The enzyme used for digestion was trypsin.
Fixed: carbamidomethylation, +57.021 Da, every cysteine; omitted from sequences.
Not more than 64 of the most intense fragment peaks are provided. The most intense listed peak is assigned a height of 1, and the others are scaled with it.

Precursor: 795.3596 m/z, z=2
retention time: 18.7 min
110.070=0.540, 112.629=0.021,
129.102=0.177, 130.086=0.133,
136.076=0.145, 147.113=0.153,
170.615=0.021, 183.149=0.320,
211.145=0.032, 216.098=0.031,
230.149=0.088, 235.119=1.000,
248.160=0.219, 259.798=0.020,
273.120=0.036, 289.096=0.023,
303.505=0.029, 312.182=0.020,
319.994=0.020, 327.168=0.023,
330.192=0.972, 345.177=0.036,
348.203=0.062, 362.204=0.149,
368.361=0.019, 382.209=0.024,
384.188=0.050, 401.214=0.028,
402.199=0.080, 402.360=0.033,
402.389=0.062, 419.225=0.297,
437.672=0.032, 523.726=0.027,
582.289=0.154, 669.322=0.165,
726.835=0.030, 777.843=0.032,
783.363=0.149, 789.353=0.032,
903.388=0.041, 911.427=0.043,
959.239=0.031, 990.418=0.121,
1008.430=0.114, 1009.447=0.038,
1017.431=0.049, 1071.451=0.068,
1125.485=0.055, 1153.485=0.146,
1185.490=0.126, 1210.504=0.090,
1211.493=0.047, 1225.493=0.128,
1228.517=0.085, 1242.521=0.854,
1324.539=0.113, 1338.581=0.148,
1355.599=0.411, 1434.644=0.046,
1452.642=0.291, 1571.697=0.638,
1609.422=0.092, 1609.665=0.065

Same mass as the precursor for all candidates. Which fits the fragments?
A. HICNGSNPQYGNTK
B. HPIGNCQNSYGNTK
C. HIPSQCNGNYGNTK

HPIGNCQNSYGNTK (B). Ion matches (b and y): 9 for A, 18 for B and 11 for C.

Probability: 99%
Fragment ions:
| m/z | ion |
|---|---|
| 110.070 | imm(H) |
| 129.102 | y1-H2O |
| 130.086 | y1-NH3 |
| 136.076 | imm(Y) |
| 147.113 | y1 |
| 183.149 | PI-CO internal |
| 211.145 | PI internal |
| 216.098 | NT internal |
| 230.149 | y2-H2O |
| 235.119 | b2 |
| 248.160 | y2 |
| 273.120 | GNT internal |
| 289.096 | CQ internal |
| 330.192 | b3-H2O |
| 345.177 | y3-NH3 |
| 348.203 | b3 |
| 362.204 | y3 |
| 382.209 | PIGN internal |
| 401.214 | y4-H2O |
| 402.199 | y4-NH3 |
| 419.225 | y4 |
| 582.289 | y5 |
| 669.322 | y6 |
| 726.835 | y13²⁺ |
| 783.363 | y7 |
| 789.353 | b7-H2O |
| 903.388 | b8-H2O |
| 911.427 | y8 |
| 990.418 | b9-H2O |
| 1008.430 | b9 |
| 1071.451 | y9 |
| 1153.485 | b10-H2O |
| 1185.490 | y10 |
| 1210.504 | b11-H2O |
| 1211.493 | b11-NH3 |
| 1225.493 | y11-NH3 |
| 1228.517 | b11 |
| 1242.521 | y11 |
| 1324.539 | b12-H2O |
| 1338.581 | y12-NH3 |
| 1355.599 | y12 |
| 1434.644 | y13-H2O |
| 1452.642 | y13 |